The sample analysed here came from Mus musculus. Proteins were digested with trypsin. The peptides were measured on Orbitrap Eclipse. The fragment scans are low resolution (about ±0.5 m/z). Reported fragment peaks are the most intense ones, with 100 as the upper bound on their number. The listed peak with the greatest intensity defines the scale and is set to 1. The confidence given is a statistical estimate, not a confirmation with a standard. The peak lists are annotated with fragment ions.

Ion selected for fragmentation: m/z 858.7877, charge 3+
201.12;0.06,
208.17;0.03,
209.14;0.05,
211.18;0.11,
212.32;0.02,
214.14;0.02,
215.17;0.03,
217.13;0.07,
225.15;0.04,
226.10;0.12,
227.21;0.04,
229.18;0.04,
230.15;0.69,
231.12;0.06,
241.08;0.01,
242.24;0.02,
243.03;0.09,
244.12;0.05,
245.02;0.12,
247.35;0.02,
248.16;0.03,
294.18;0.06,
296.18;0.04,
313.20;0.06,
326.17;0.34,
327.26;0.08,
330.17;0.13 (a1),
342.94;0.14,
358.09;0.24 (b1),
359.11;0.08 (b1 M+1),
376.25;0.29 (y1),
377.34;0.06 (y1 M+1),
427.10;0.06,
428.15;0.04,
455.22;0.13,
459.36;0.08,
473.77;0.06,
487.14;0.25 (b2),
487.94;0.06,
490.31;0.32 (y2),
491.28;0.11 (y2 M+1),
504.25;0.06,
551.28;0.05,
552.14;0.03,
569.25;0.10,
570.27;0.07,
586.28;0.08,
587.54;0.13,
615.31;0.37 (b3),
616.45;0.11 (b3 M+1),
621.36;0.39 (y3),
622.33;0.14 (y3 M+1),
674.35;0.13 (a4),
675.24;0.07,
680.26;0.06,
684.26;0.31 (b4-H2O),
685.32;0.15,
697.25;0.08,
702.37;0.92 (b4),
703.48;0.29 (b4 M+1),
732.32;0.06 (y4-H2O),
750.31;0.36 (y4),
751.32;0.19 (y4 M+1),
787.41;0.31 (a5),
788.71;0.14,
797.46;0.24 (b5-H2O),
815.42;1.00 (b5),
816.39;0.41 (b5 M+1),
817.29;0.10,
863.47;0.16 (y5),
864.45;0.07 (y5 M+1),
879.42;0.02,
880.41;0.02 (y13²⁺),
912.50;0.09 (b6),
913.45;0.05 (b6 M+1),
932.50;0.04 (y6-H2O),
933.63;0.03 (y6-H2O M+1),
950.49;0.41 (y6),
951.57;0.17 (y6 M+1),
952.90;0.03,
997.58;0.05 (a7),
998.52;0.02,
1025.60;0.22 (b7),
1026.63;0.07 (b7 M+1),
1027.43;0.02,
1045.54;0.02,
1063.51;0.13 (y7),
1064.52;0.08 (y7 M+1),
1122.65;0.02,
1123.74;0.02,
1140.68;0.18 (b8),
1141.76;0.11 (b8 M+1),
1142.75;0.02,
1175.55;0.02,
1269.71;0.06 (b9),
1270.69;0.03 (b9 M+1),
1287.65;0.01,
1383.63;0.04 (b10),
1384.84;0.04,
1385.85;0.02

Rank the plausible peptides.
[+229.1629]-QEQSLPIDENQLSLEMNK[+229.1629]
How sure: confident

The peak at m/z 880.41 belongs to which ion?
mz=880.41; ion=y13²⁺; description=the last 13 residues (PIDENQLSLEMNK), charge 2+

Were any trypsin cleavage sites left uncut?
None were missed.

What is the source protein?
Neprilysin (Mme, Q61391), residues 258 to 275.